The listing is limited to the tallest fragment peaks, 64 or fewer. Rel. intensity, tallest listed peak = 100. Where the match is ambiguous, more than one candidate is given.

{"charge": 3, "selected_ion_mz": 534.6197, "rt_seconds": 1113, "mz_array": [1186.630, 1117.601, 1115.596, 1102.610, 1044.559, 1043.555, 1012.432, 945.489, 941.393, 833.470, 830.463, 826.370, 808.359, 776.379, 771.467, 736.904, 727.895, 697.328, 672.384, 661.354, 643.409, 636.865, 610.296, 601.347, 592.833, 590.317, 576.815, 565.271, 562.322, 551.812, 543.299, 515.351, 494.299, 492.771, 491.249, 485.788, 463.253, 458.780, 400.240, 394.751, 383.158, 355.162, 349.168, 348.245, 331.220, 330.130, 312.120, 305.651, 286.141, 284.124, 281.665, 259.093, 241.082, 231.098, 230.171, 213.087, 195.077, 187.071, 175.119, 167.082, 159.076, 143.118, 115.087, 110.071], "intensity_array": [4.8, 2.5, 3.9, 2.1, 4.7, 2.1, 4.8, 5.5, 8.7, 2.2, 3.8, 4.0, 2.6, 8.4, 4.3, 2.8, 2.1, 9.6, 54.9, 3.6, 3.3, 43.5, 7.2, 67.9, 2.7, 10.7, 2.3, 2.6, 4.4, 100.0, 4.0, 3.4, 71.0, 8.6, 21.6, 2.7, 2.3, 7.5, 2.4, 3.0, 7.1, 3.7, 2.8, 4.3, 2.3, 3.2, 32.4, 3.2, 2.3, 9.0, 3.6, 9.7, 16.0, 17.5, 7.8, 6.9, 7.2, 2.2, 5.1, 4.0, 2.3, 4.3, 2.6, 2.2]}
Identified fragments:
175.119,y1 +R
394.751,y4(2+) +QQK[TMT6plex]
458.780,y5(2+) +Q
494.299,y6(2+) +A
1102.610,y7 +D
551.812,y7(2+)
601.347,y8(2+) +V
636.865,y9(2+) +A
672.384,y10(2+) +A
736.904,y11(2+) +E
259.093,b2 +EE
330.130,b3 +A
515.351,y2-NH3
643.409,y3-NH3
771.467,y4-NH3
485.788,y6-NH3(2+)
543.299,y7-NH3(2+)
592.833,y8-NH3(2+)
727.895,y11-H2O(2+)
241.082,b2-H2O
312.120,b3-H2O
383.158,b4-H2O
231.098,a2
159.076,DA-CO internal
187.071,DA internal
286.141,AVD internal
230.171,cleaved tag
Matches: {"EEAAVDAQQQK[TMT6plex]R": "near certain, 99%"}
Elemental formula: C63[13C]4H113N20[15N]O24 | Monoisotopic mass: 1600.8372 Da | Matched intensity: 72% | Bonds covered: 9 of 11 | Protein's organism: Homo sapiens | Neutral mass: 1600.837 Da | Order not shown by the fragments: Q9-K11

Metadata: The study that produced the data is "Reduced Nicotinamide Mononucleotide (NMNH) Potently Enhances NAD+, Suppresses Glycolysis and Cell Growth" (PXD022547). Sample from Homo sapiens. Experimental condition: material: cultured cells. Digestion enzyme: trypsin. Note that the data were acquired on Orbitrap Fusion Lumos with HCD fragmentation.